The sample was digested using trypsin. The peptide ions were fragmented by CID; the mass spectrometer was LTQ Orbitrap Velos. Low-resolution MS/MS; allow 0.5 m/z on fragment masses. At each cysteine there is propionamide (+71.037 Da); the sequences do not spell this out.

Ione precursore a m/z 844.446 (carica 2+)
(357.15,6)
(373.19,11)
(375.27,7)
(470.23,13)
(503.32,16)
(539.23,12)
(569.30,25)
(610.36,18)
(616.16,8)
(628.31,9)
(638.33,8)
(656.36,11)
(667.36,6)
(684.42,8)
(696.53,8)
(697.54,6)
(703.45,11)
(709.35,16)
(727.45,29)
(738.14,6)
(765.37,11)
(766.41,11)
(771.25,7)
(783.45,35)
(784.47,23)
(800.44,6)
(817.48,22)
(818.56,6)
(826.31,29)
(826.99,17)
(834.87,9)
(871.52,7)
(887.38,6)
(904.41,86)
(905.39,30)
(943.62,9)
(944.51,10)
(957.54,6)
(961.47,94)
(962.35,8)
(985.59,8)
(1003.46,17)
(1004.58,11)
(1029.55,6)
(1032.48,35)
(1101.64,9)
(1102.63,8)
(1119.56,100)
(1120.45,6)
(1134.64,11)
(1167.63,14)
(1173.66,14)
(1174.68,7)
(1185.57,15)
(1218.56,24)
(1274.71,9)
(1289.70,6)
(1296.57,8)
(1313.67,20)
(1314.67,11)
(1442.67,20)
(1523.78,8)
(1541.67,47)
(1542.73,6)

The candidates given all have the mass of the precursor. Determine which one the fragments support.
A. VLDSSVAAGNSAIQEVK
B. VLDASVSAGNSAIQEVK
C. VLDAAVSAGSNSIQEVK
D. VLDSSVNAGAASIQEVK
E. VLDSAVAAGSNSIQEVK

C, which is VLDAAVSAGSNSIQEVK. Number of matched b and y ions: 9 for A, 10 for B, 23 for C, 10 for D and 18 for E.

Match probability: 99%
Assigned peaks: 375.27 = y3 +EVK, 503.32 = y4 +Q, 703.45 = y6 +SI, 817.48 = y7 +N, 904.41 = y8 +S, 961.47 = y9 +G, 1032.48 = y10 +A, 1119.56 = y11 +S, 1218.56 = y12 +V, 1289.70 = y13 +A, 470.23 = b5, 569.30 = b6 +V, 656.36 = b7 +S, 727.45 = b8 +A, 871.52 = b10 +GS, 985.59 = b11 +N, 1185.57 = b13 +SI, 1313.67 = b14 +Q, 1442.67 = b15 +E, 1541.67 = b16 +V, 357.15 = y3-H2O, 800.44 = y7-NH3, 887.38 = y8-NH3, 944.51 = y9-NH3, 638.33 = b7-H2O, 709.35 = b8-H2O, 1167.63 = b13-H2O, 1296.57 = b14-NH3, 1523.78 = b16-H2O, 628.31 = a7, 957.54 = a11, 818.56 = y7 M+1, 905.39 = y8 M+1, 962.35 = y9 M+1, 1120.45 = y11 M+1, 1314.67 = b14 M+1, 1542.73 = b16 M+1